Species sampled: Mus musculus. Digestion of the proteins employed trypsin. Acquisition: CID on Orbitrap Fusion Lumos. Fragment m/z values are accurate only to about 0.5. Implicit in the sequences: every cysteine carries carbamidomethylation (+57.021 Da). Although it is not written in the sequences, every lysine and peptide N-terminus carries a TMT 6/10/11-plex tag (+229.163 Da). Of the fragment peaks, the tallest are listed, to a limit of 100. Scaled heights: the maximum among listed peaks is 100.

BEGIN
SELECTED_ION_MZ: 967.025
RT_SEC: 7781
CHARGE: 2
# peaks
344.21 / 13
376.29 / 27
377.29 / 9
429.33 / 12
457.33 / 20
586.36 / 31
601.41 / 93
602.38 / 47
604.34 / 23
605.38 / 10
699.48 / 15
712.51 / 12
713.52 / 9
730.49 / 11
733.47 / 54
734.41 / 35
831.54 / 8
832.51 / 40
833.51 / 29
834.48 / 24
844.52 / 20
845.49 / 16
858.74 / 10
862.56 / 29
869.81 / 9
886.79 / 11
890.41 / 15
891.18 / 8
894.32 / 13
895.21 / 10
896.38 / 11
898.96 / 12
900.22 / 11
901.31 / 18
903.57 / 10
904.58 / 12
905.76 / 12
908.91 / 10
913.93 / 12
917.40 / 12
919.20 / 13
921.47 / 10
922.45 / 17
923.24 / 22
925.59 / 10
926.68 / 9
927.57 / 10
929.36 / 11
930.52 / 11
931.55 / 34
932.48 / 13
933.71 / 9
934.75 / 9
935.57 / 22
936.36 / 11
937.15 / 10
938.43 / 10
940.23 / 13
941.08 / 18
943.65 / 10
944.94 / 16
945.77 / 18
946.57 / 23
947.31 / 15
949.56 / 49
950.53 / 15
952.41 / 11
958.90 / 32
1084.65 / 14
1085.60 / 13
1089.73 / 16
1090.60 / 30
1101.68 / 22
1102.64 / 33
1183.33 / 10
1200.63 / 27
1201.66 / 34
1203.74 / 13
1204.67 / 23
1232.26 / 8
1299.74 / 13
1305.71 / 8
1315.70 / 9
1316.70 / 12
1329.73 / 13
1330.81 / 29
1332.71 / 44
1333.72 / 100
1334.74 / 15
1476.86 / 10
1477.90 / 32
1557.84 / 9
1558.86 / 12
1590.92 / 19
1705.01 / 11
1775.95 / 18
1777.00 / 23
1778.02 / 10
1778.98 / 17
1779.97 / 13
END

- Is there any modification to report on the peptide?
  No modification to report.

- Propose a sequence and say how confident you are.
  NLFEVQENEPQK, probability 0.99

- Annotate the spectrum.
  * 376.29 = y1
* 601.41 = y3
* 730.49 = y4
* 844.52 = y5
* 1101.68 = y7
* 1200.63 = y8
* 1329.73 = y9
* 1476.86 = y10
* 344.21 = b1
* 457.33 = b2
* 604.34 = b3
* 733.47 = b4
* 832.51 = b5
* 1089.73 = b7
* 1203.74 = b8
* 1332.71 = b9
* 1557.84 = b11
* 586.36 = b3-H2O
* 1315.70 = b9-NH3
* 429.33 = a2
* 958.90 = parent-NH3++
* 377.29 = y1 isotope
* 602.38 = y3 isotope
* 605.38 = b3 isotope

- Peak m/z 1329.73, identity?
  m/z 1329.73 is y9: the last 9 residues (EVQENEPQK), charge 1+.

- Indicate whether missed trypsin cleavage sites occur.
  Zero missed sites.

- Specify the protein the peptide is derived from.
  Voltage-dependent calcium channel subunit alpha-2/delta-2 (Cacna2d2, Q6PHS9), residues 106 to 117.

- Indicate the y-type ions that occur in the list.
  y1, y3, y4, y5, y7, y8, y9 and y10.